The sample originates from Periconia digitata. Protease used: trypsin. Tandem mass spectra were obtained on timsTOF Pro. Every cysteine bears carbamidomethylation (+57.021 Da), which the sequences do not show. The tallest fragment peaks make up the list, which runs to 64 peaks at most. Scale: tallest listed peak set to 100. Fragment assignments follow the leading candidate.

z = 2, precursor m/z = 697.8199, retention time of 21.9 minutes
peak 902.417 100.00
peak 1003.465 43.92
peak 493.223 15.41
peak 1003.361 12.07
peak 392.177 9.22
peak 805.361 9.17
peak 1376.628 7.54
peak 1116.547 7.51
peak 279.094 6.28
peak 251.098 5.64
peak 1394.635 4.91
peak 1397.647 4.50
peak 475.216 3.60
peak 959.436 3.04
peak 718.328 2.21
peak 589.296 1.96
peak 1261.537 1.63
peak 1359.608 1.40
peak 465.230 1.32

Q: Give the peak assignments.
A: y5 at 589.30, y6 at 718.33, y7 at 805.36, y8 at 902.42, y9 at 1003.47, y10 at 1116.55, b2 at 279.09, b3 at 392.18, b4 at 493.22, b4-H2O at 475.22, a2 at 251.10, a4 at 465.23, p at 1394.64

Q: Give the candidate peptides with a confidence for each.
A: DYITPSEDEVAR
Estimated confidence: 0.99

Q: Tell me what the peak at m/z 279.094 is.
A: m/z 279.094 represents b2, namely the first 2 residues (DY), charge 1+.

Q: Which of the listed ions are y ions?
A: y5, y6, y7, y8, y9 and y10.